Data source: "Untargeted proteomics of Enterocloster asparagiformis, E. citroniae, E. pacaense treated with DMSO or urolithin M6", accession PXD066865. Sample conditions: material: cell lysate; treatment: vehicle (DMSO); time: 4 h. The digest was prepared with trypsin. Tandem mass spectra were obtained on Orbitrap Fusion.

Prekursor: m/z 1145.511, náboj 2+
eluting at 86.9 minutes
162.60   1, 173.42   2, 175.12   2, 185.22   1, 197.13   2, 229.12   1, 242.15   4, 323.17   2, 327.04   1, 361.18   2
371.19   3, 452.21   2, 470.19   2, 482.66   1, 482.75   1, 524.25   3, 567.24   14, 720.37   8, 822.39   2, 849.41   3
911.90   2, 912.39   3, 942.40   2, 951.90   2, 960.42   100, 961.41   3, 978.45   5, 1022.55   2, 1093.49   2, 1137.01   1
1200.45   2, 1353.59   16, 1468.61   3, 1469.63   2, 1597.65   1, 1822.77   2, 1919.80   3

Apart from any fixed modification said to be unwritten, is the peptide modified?
Nope.

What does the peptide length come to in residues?
It has 20 residues.

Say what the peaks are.
175.12: y1 +R, 361.18: y3 +GE, 524.25: y4 +Y, 720.37: y6 +PV, 849.41: y7 +E, 978.45: y8 +E, 1093.49: y9 +D, 1353.59: y11 +PY, 1468.61: y12 +D, 1597.65: y13 +E, 1822.77: y15 +PQ, 911.90: y15++, 1919.80: y16 +P, 960.42: y16++, 242.15: b3 +AAV, 371.19: b4 +E, 822.39: b8, 951.90: y16-NH3++, 1137.01: p-NH3++, 197.13: int PV, 229.12: int VE, 323.17: int PPQ, 452.21: int EPPQ, 470.19: int PQED, 567.24: int PPQED

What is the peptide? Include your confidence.
AAVEPPQEDPYDEEPVYGER (prob. 0.99)

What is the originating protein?
Tetratricopeptide repeat protein (CLOSTASPAR_01073, C0CVS0, [Clostridium] asparagiforme), residues 252 to 271.